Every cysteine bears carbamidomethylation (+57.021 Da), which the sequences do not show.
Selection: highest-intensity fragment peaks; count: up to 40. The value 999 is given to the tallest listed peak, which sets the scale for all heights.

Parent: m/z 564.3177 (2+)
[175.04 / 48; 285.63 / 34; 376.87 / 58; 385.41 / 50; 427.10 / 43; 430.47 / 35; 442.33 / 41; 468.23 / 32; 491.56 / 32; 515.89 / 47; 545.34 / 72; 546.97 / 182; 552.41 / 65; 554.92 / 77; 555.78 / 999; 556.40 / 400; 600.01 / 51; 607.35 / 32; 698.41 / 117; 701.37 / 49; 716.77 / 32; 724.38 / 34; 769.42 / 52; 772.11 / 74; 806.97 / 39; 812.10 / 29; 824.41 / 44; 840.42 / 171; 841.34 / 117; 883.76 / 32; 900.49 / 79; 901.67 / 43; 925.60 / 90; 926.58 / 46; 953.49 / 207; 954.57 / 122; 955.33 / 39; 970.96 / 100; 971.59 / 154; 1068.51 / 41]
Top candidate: RAQAE[+14.0157]QAALR 80%
Precursor neutral mass: 1126.621 Da
What each peak is: 175.04 y1; 427.10 b4; 552.41 b5-H2O; 555.78 precursor-H2O²⁺; 698.41 b6; 701.37 y6; 769.42 b7; 840.42 b8; 841.34 b8+i; 900.49 y8; 901.67 y8+i; 925.60 a9; 953.49 b9; 954.57 b9+i; 971.59 y9

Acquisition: Sample source (organism): Homo sapiens. Sample conditions: strain: MCF-7; material: cells; extract: immunoprecipitate, in-gel trypsin digest. Proteins were proteolysed with trypsin. Low-resolution MS/MS; allow 0.5 m/z on fragment masses.